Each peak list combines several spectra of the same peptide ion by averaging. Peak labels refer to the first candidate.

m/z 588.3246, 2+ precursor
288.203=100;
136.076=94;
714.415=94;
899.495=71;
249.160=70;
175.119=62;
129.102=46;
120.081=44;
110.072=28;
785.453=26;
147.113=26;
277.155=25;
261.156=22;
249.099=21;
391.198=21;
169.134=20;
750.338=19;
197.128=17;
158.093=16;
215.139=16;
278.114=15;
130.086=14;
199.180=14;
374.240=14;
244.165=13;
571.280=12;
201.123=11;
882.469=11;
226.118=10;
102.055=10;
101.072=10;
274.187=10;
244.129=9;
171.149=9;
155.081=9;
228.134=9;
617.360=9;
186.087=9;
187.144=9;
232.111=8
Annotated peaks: {"y1": 175.12, "y5": 617.36, "y6": 714.42, "y7": 785.45, "y8": 899.50, "b2": 277.16, "b3": 391.20, "y1-NH3": 158.09, "y8-NH3": 882.47, "a2": 249.16, "internal NA": 186.09, "internal TI-CO": 187.14, "internal TI-H2O": 197.13, "internal TI": 215.14, "internal YN": 278.11, "imm(E)": 102.06, "imm(Y)": 136.08}
Top candidate: LYNAPTIVER
Posterior probability: 99%
Mods: none
Backbone bonds with an ion: 5 of 9
Protein: CTP synthase (pyrG, P0A7E5)
Location: 457-466
Residues whose order the peaks leave open: L1-Y2, T6-E9

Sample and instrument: Biological source: Escherichia coli. The fragmentation method was HCD.